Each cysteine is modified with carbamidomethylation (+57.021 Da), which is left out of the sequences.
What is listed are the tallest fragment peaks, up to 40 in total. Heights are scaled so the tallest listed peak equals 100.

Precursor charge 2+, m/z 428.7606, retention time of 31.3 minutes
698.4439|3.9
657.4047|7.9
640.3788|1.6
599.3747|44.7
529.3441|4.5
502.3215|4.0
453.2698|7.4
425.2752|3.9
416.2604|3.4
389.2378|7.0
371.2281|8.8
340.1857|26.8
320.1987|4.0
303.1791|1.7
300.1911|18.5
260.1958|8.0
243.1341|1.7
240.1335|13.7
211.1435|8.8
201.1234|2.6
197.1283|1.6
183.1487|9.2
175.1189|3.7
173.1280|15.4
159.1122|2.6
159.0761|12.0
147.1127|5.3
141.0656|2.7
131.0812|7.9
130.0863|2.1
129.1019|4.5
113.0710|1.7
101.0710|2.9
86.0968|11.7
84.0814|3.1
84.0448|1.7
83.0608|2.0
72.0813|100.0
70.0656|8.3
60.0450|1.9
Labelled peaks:
| m/z | ion |
|---|---|
| 147.1127 | y1 +K |
| 260.1958 | y2 +I |
| 389.2378 | y3 +E |
| 502.3215 | y4 +I |
| 599.3747 | y5 +P |
| 300.1911 | y5++ |
| 698.4439 | y6 +V |
| 159.0761 | b2 +AS |
| 129.1019 | y1-H2O |
| 130.0863 | y1-NH3 |
| 371.2281 | y3-H2O |
| 141.0656 | b2-H2O |
| 240.1335 | b3-H2O |
| 131.0812 | a2 |
| 183.1487 | PI-CO internal |
| 197.1283 | VP internal |
| 211.1435 | PI internal |
| 243.1341 | IE internal |
| 340.1857 | PIE internal |
| 453.2698 | PIEI internal |
| 60.0450 | imm(S) |
| 70.0656 | imm(P) |
| 72.0813 | imm(V) |
| 84.0448 | imm(E-H2O) |
| 84.0814 | imm(K-NH3) |
| 86.0968 | imm(L/I) |
Best candidate: ASVPIEIK
Probability correct: 0.99
Mods: none
Formula: C39H69N9O12
Calculated mass: 855.5066 Da

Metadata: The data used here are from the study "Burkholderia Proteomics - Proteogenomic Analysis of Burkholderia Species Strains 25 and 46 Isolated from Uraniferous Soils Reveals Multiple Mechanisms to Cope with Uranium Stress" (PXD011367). The sample was sourced from Burkholderia sp. H5.7(2011). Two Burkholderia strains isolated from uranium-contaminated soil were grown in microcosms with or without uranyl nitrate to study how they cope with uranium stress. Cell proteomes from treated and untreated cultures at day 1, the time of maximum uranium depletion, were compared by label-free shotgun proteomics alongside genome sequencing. Sample conditions: strain: SRS-46; genome: SAMN08567954; material: cells; treatment: untreated (no uranium); dose: 0 µM uranium; time: 1 day; medium: 4 M medium with 0.04% yeast extract. Proteolytic enzyme: trypsin. Analysis was carried out on Q Exactive.